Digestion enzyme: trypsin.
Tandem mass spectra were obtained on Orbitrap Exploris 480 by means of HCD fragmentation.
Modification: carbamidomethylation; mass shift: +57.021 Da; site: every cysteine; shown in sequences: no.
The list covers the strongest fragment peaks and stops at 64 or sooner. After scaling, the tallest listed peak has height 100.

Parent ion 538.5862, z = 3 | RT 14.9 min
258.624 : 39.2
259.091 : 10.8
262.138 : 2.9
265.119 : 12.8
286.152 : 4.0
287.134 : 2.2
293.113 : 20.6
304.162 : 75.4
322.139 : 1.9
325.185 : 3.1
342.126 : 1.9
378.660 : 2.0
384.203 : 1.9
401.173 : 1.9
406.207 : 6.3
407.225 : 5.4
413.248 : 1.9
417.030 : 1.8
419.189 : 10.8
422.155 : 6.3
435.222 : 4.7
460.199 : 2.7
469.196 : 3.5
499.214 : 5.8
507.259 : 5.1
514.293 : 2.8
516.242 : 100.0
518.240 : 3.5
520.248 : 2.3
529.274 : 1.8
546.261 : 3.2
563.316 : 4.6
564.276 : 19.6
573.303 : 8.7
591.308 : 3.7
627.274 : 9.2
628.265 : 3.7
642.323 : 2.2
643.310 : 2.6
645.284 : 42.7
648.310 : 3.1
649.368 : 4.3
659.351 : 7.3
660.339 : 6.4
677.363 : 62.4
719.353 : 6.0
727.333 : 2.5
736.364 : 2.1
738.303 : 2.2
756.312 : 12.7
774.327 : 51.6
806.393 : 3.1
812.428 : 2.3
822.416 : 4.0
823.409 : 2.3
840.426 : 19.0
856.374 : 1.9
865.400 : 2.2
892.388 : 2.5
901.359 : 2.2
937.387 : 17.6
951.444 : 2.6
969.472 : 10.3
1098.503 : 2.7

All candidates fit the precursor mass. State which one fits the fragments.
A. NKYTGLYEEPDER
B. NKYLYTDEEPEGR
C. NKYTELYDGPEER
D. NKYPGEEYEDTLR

A, which is NKYTGLYEEPDER. Totals of matched b and y ions: 15 for A, 1 for B, 3 for C and 1 for D.

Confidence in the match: 99%
Ions assigned:
mz,ion
304.162,y2
419.189,y3
516.242,y4
258.624,y4^2+
645.284,y5
774.327,y6
937.387,y7
469.196,y7^2+
406.207,b3
507.259,b4
564.276,b5
677.363,b6
840.426,b7
969.472,b8
1098.503,b9
286.152,y2-H2O
287.134,y2-NH3
499.214,y4-NH3
627.274,y5-H2O
756.312,y6-H2O
378.660,y6-H2O^2+
659.351,b6-H2O
660.339,b6-NH3
822.416,b7-H2O
649.368,a6
812.428,a7
259.091,EE internal
265.119,YT internal
293.113,YE internal
322.139,YTG internal
422.155,YEE internal
435.222,YTGL internal